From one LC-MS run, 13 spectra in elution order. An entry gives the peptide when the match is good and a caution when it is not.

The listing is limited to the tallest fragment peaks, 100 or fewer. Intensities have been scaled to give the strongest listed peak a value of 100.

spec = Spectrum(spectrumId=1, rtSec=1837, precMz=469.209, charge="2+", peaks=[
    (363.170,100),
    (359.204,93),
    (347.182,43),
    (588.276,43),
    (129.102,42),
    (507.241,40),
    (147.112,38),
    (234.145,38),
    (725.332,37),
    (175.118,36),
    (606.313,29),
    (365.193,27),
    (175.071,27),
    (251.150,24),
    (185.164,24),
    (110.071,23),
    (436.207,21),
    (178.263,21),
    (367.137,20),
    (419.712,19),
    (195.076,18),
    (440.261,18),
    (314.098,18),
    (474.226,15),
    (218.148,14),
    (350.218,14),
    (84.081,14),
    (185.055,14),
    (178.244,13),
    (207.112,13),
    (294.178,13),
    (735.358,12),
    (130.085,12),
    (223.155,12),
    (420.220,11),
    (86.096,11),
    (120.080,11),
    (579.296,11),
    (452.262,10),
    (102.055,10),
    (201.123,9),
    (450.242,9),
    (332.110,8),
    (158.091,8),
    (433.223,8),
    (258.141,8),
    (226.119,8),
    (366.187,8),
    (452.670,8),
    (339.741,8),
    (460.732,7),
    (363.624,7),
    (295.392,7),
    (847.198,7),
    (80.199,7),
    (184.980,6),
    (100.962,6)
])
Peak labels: 147.112 (y1 +K) | 436.207 (y4 +SSD) | 507.241 (y5 +A) | 606.313 (y6 +V) | 735.358 (y7 +E) | 332.110 (b3 +DSE) | 129.102 (y1-H2O) | 130.085 (y1-NH3) | 185.055 (b2-H2O) | 314.098 (b3-H2O) | 175.071 (a2) | 84.081 (K-NH3 immonium) | 102.055 (E immonium)
Likeliest peptide: DSEVASSDK - almost certain
Explained intensity: 25%
Probable second peptide in the scan: VLHNDPSR/2 at m/z 469.25, with 175.118 (y1) | 350.218 (b3) | 359.204 (y3) | 588.276 (y5) | 725.332 (y6)

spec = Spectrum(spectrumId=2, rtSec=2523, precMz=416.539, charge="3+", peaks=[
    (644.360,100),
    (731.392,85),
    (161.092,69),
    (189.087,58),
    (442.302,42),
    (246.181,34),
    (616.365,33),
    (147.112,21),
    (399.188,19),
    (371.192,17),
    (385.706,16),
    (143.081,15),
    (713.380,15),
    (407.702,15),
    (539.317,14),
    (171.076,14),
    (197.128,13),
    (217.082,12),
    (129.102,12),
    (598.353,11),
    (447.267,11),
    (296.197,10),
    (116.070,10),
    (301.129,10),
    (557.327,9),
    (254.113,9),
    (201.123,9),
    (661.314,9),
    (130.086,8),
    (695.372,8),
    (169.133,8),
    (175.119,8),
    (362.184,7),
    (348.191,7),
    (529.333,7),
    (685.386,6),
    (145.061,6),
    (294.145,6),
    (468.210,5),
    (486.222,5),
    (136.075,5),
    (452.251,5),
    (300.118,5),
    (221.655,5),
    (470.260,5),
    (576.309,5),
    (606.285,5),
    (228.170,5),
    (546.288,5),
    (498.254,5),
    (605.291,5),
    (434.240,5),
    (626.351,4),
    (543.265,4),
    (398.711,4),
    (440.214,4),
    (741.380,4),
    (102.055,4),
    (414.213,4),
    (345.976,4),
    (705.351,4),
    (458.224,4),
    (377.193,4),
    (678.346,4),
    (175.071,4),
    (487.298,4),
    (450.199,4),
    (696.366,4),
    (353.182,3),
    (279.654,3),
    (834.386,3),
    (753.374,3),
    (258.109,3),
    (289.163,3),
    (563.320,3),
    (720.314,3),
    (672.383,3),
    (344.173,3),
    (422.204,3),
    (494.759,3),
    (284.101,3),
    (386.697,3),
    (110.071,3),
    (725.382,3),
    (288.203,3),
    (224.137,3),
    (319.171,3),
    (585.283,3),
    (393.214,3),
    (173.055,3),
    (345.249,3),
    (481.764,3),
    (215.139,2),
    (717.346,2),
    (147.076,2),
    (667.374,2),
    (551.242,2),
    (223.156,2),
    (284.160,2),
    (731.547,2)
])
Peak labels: 147.112 (y1 +K) | 447.267 (y4 +GSR) | 224.137 (y4^2+) | 576.309 (y5 +E) | 705.351 (y6 +E) | 353.182 (y6^2+) | 834.386 (y7 +E) | 362.184 (y9^3+ +HI) | 301.129 (b2 +YH) | 414.213 (b3 +I) | 129.102 (y1-H2O) | 130.086 (y1-NH3) | 279.654 (y5-H2O^2+) | 344.173 (y6-H2O^2+) | 102.055 (E immonium) | 110.071 (H immonium) | 136.075 (Y immonium)
Likeliest peptide: YHIEEEGSRK - highly likely
Explained intensity: 11%

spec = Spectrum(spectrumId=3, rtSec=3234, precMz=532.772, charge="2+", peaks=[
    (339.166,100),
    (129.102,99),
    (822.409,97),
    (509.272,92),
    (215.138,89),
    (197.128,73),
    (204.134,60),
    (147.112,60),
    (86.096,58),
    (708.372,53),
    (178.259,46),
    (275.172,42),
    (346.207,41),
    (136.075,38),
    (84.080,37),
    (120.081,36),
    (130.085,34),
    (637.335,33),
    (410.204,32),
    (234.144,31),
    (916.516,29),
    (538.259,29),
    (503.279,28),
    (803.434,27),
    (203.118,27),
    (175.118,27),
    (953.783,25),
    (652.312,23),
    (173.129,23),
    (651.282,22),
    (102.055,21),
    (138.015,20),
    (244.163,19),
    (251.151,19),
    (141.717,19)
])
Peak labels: 147.112 (y1 +K) | 204.134 (y2 +G) | 275.172 (y3 +A) | 346.207 (y4 +A) | 509.272 (y5 +Y) | 637.335 (y6 +Q) | 708.372 (y7 +A) | 822.409 (y8 +N) | 129.102 (y1-H2O) | 130.085 (y1-NH3) | 339.166 (b3-H2O) | 410.204 (b4-H2O) | 538.259 (b5-H2O) | 102.055 (a1) | 215.138 (a2) | 84.080 (K-NH3 immonium) | 86.096 (L/I immonium) | 136.075 (Y immonium)
Likeliest peptide: ELNAQYAAGK - almost certain
Explained intensity: 67%

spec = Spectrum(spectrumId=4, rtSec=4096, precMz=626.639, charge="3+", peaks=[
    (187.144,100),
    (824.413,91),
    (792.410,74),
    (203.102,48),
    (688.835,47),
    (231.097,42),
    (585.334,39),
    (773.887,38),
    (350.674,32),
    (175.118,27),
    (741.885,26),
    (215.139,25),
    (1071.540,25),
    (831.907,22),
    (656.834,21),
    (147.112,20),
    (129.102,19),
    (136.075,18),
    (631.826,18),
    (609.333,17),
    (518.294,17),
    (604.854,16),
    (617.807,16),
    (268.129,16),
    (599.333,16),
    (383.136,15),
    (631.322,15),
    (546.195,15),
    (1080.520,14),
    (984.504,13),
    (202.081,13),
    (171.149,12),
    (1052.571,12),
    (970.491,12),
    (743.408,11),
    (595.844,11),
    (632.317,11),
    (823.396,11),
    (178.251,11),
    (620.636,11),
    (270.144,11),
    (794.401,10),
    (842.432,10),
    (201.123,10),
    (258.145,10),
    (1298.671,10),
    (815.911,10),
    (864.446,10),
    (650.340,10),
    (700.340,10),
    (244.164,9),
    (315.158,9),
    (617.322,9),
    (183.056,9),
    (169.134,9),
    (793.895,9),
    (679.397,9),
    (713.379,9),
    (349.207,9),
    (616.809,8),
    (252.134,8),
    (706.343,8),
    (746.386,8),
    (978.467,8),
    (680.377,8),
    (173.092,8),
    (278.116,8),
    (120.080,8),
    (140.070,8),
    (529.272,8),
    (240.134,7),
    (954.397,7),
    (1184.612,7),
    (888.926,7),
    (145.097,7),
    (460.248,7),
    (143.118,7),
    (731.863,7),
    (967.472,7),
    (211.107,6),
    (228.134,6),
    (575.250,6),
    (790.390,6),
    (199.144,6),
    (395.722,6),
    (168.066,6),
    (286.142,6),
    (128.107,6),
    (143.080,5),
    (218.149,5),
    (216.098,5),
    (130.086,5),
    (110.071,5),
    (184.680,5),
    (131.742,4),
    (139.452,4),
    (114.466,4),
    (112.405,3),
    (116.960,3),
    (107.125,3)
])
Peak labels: 175.118 (y1 +R) | 395.722 (y6^2+) | 631.322 (y10^2+) | 688.835 (y11^2+ +D) | 773.887 (y13^2+ +GI) | 824.413 (y14^2+ +T) | 888.926 (y15^2+ +E) | 231.097 (b2 +TE) | 656.834 (y11-CH4SO^2+) | 741.885 (y13-CH4SO^2+) | 792.410 (y14-CH4SO^2+) | 203.102 (a2) | 620.636 (p-H2O^3+) | 286.142 (internal GID) | 631.826 (y10^2+ M+1)
Likeliest peptide: TETGIDLENDRM[+15.9949]AIQR - highly likely
Explained intensity: 33%

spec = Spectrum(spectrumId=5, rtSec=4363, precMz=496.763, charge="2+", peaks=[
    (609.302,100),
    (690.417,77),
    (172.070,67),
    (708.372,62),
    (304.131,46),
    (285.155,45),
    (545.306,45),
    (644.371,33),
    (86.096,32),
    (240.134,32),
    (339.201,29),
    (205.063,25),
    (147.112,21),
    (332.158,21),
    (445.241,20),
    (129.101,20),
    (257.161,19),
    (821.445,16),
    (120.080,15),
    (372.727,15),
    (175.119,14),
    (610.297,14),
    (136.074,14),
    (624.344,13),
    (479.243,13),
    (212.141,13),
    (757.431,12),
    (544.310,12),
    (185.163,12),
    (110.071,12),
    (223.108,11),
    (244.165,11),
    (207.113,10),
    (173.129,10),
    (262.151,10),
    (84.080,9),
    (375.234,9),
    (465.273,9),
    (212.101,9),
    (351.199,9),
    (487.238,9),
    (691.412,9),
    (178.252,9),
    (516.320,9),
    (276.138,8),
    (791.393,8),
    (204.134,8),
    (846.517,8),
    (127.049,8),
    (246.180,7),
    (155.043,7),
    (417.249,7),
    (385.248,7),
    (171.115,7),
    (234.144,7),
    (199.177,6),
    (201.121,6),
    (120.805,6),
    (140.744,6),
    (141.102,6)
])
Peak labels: 175.119 (y1 +R) | 262.151 (y2 +S) | 375.234 (y3 +L) | 609.302 (y5 +SM[+15.9949]) | 708.372 (y6 +V) | 821.445 (y7 +L) | 172.070 (b2 +GN) | 285.155 (b3 +L) | 545.306 (y5-CH4SO) | 644.371 (y6-CH4SO) | 155.043 (b2-NH3) | 257.161 (a3) | 86.096 (L/I immonium)
Likeliest peptide: GNLVSM[+15.9949]LSR - almost certain
Explained intensity: 41%

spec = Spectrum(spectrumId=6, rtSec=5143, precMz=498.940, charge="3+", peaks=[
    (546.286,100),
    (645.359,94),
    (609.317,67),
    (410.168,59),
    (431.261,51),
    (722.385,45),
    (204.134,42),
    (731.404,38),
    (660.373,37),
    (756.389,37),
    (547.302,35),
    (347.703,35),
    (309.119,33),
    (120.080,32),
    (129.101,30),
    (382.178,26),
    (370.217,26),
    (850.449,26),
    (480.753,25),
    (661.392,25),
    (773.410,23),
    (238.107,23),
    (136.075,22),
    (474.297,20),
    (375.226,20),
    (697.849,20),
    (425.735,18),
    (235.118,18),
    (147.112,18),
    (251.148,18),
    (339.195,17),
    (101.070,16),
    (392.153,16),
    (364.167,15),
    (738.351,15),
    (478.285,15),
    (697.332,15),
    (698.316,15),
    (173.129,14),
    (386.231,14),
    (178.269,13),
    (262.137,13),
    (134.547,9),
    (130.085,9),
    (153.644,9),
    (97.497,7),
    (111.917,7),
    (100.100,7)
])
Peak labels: 147.112 (y1 +K) | 204.134 (y2 +G) | 431.261 (y5 +GGL) | 546.286 (y6 +D) | 645.359 (y7 +V) | 773.410 (y8 +Q) | 609.317 (b5) | 722.385 (b6 +I) | 850.449 (b7 +Q) | 425.735 (b7^2+) | 129.101 (y1-H2O) | 130.085 (y1-NH3) | 756.389 (y8-NH3) | 235.118 (internal PH) | 251.148 (internal HL) | 101.070 (Q immonium) | 120.080 (F immonium)
Likeliest peptide: FPHLNIQVDGGLGK - almost certain
Explained intensity: 50%

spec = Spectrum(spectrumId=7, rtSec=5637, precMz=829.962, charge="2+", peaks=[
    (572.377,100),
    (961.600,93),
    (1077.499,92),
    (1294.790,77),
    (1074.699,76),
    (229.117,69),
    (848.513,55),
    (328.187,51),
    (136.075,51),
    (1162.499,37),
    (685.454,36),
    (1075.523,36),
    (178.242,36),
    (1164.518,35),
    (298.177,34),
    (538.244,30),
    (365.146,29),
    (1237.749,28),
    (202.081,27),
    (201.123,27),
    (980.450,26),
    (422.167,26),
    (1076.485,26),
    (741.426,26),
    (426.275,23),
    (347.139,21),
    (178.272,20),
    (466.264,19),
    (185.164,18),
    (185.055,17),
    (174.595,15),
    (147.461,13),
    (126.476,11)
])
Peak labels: 572.377 (y5) | 685.454 (y6 +L) | 848.513 (y7 +Y) | 961.600 (y8 +I) | 1074.699 (y9 +I) | 1237.749 (y10 +Y) | 1294.790 (y11 +G) | 202.081 (b2 +NS) | 365.146 (b3 +Y) | 422.167 (b4 +G) | 185.055 (b2-NH3) | 347.139 (b3-H2O) | 201.123 (internal SL) | 298.177 (internal LPS) | 136.075 (Y immonium)
Likeliest peptide: NSYGYIIYLPSLKK - almost certain
Explained intensity: 54%

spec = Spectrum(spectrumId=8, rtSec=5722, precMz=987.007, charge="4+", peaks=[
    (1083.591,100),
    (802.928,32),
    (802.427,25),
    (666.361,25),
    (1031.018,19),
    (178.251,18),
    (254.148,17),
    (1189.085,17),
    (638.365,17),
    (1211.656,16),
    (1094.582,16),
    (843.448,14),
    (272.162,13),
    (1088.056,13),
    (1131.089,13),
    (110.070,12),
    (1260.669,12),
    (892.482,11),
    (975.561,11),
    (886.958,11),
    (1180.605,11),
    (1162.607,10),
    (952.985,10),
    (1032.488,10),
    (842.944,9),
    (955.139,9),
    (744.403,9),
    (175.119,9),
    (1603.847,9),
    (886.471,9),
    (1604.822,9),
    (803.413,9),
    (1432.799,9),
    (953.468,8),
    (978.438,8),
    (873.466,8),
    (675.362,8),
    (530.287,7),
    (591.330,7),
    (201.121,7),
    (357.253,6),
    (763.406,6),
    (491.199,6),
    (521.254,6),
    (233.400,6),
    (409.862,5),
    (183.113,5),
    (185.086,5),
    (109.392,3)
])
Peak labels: 175.119 (y1 +R) | 530.287 (y4 +AHF) | 744.403 (y6 +TL) | 873.466 (y7 +E) | 1083.591 (y9 +PI) | 1211.656 (y10 +Q) | 1603.847 (y14) | 802.427 (y14^2+) | 1031.018 (y19^2+) | 1131.089 (y21^2+ +SI) | 201.121 (b2 +LS) | 272.162 (b3 +A) | 666.361 (b7) | 763.406 (b8 +P) | 975.561 (b10 +VI) | 1432.799 (b14) | 842.944 (b16^2+ +HD) | 886.471 (b17^2+ +S) | 183.113 (b2-H2O) | 254.148 (b3-H2O) | 1162.607 (b23-H2O^2+) | 638.365 (a7) | 110.070 (H immonium) | 802.928 (y14^2+ M+1) | 843.448 (b16^2+ M+1)
Likeliest peptide: LSALSGHPVIWVATHDSIGVGEDGPTHQPIETLAHFR - highly likely
Explained intensity: 65%

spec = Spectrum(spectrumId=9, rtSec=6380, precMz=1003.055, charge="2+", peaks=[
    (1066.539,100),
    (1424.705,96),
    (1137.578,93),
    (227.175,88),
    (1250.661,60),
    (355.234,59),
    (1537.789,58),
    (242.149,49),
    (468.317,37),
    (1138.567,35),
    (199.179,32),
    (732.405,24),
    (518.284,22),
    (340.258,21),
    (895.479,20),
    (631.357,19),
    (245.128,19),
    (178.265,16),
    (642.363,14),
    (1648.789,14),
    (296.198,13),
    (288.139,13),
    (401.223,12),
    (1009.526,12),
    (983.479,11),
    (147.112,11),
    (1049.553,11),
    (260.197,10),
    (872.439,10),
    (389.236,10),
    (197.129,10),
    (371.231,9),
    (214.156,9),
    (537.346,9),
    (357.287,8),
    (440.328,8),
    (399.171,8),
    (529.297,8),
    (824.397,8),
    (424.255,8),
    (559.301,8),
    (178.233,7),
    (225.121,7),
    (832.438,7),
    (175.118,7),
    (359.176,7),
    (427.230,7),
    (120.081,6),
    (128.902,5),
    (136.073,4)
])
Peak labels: 147.112 (y1 +K) | 260.197 (y2 +I) | 389.236 (y3 +E) | 518.284 (y4 +E) | 732.405 (y6 +TL) | 895.479 (y7 +Y) | 1009.526 (y8 +N) | 1066.539 (y9 +G) | 1137.578 (y10 +A) | 1250.661 (y11 +L) | 1424.705 (y12 +C[+71.0371]) | 1537.789 (y13 +L) | 227.175 (b2 +IL) | 340.258 (b3 +L) | 468.317 (b4 +Q) | 371.231 (y3-H2O) | 199.179 (a2) | 214.156 (internal LQ-CO) | 242.149 (internal LQ) | 288.139 (internal LC[+71.0371]) | 355.234 (internal LLQ) | 359.176 (internal C[+71.0371]LA) | 401.223 (internal LC[+71.0371]L) | 136.073 (Y immonium)
Likeliest peptide: ILLQLC[+71.0371]LAGNYTLEEIK - highly likely

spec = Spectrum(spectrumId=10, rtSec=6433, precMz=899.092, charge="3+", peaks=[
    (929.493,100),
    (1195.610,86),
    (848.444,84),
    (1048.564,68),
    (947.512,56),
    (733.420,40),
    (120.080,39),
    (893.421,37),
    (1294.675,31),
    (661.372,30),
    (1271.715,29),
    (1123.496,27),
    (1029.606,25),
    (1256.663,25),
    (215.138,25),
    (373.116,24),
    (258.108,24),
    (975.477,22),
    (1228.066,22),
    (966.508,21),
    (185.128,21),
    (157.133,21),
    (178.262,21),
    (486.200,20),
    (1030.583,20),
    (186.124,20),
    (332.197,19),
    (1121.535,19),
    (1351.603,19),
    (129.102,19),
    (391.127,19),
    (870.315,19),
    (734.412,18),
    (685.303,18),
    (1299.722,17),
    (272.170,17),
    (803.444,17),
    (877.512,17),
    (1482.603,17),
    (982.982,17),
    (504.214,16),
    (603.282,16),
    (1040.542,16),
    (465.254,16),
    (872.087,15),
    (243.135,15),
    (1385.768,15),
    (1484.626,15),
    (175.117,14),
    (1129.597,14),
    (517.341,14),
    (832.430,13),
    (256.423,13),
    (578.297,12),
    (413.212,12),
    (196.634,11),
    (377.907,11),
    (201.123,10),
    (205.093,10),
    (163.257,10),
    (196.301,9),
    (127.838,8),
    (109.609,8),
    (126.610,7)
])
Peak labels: 517.341 (y4) | 733.420 (y6 +SE) | 848.444 (y7 +D) | 947.512 (y8 +V) | 1048.564 (y9 +T) | 1195.610 (y10 +F) | 982.982 (y16^2+) | 243.135 (b2 +EL) | 129.102 (y1-H2O) | 929.493 (y8-H2O) | 465.254 (y8-H2O^2+) | 1482.603 (b12-H2O) | 215.138 (a2) | 893.421 (p-NH3^3+) | 201.123 (internal TV) | 120.080 (F immonium)
Likeliest peptide: ELMDEIHQLEDM[+15.9949]FTVDSETLRK - about even; ELM[+15.9949]DEIHQLEDMFTVDSETLRK - less likely
Too few site-determining ions to place the modification firmly.

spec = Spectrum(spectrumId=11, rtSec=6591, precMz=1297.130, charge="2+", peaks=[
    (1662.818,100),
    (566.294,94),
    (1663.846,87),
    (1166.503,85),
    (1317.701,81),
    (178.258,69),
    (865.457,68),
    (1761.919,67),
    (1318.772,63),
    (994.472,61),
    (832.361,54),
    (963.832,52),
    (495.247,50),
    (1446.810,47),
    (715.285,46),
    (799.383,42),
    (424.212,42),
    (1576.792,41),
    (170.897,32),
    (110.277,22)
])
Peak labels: 424.212 (y3 +NYK) | 495.247 (y4 +A) | 566.294 (y5 +A) | 865.457 (y7 +WL) | 1317.701 (y11) | 1662.818 (y14 +SEE) | 1761.919 (y15 +V) | 832.361 (b8) | 715.285 (b7-H2O)
Likeliest peptide: ATGQEMDVVSEEPLIEWLAANYK - highly likely
Explained intensity: 50%

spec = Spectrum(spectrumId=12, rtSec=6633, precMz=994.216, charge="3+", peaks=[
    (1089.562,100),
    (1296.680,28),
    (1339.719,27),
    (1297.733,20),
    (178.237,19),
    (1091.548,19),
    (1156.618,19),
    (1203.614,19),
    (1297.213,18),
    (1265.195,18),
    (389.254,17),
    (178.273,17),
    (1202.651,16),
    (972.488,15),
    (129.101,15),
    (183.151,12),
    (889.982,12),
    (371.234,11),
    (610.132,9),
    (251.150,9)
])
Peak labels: 1089.562 (y10) | 1202.651 (y11 +L) | 1339.719 (y12 +H) | 1296.680 (y24^2+) | 389.254 (b3 +KFL) | 889.982 (b16^2+) | 251.150 (internal LH)
Likeliest peptide: KFLPAADALLEM[+15.9949]IVLHLPSPVTAQAYR - about even

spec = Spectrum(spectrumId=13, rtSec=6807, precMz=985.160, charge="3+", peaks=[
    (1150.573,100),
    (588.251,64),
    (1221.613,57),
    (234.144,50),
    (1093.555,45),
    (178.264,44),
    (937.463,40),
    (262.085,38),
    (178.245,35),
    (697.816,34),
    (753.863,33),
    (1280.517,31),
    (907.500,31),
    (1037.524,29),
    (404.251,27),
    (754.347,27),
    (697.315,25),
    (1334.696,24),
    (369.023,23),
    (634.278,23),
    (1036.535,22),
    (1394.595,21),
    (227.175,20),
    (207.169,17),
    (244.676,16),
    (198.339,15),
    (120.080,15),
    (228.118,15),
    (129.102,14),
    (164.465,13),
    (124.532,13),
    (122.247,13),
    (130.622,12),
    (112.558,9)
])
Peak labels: 234.144 (y2 +SK) | 404.251 (y4 +GI) | 937.463 (y9) | 1036.535 (y10 +V) | 1093.555 (y11 +G) | 1150.573 (y12 +G) | 1221.613 (y13 +A) | 1334.696 (y14 +I) | 262.085 (b2 +NM[+15.9949]) | 634.278 (b6) | 1280.517 (b12) | 129.102 (y1-H2O) | 227.175 (internal IL) | 120.080 (F immonium)
Likeliest peptide: NM[+15.9949]ITGTSQADC[+71.0371]AILIIAGGVGEFEAGISK - highly likely

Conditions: Sample details: organism: Saccharomyces cerevisiae. Enzyme used for proteolysis: trypsin. MS2 fragmentation method: HCD.